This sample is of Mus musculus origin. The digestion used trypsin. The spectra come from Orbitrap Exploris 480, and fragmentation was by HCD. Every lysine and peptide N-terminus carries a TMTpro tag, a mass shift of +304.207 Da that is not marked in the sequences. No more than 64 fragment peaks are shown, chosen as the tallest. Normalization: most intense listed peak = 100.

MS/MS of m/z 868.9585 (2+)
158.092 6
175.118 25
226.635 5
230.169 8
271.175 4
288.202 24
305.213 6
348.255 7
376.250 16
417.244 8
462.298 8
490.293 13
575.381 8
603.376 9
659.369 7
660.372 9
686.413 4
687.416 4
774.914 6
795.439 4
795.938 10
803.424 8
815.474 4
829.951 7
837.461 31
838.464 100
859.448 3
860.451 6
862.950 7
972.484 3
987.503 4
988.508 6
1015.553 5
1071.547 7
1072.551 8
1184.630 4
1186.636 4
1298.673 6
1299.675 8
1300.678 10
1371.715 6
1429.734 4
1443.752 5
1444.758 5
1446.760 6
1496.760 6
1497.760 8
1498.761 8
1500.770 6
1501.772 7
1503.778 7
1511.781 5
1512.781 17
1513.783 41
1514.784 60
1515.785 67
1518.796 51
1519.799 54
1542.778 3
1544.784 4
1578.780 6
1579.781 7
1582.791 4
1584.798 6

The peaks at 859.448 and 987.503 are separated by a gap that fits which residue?
The gap comes to 128.055. The residue that fits is glutamine (Q), residue mass 128.059.

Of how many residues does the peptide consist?
12 residues in total.

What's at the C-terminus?
That is arginine (R).

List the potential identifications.
* ANLM(+15.99)QAEIEELR: 0.99

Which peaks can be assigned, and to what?
175.118 -> y1; 288.202 -> y2; 417.244 -> y3; 659.369 -> y5; 859.448 -> y7; 987.503 -> y8; 376.250 -> b1; 490.293 -> b2; 603.376 -> b3; 158.092 -> y1-NH3; 271.175 -> y2-NH3; 686.413 -> b4-CH4SO; 1544.784 -> b11-H2O; 348.255 -> a1; 462.298 -> a2; 575.381 -> a3; 860.451 -> parent-NH3²⁺; 305.213 -> intact tag

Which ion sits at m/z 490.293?
m/z 490.293, ion b2, the first 2 residues (AN), charge 1+.